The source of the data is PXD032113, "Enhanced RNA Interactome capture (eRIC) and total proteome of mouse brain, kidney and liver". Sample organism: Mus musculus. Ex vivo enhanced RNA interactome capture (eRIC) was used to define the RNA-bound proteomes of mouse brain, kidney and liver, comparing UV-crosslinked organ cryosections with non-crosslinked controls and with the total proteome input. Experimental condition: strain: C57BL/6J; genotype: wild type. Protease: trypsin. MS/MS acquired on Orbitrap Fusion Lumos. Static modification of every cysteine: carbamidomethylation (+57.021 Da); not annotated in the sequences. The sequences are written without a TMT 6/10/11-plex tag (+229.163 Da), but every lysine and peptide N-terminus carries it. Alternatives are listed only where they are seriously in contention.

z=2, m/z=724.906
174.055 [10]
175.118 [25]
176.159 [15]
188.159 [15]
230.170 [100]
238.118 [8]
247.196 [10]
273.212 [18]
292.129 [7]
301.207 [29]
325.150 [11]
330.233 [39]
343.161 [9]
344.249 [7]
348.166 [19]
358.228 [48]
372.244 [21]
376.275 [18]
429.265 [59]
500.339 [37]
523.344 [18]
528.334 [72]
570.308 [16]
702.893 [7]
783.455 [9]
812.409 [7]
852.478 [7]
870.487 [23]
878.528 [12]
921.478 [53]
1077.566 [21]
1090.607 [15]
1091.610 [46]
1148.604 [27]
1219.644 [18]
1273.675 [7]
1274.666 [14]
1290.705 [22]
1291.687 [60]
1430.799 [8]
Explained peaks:
175.118  y1
921.478  y8
1077.566  y10
1148.604  y11
301.207  b1
372.244  b2
429.265  b3
528.334  b4
783.455  b7
870.487  b8
348.166  y2-NH3
852.478  b8-H2O
273.212  a1
344.249  a2
500.339  a4
292.129  int TW(kyn)
343.161  int PSAS
230.170  whole tag
Peptide candidates:
1. AAGVPSASITW(kyn)R (prob. 0.90)
Mods: oxidation to kynurenine on W11 | Explained intensity: 56% | Backbone bonds with an ion: 7 of 11 | Organism: Mus musculus | Order not fixed by the main ion series: P5-A7, I9-W11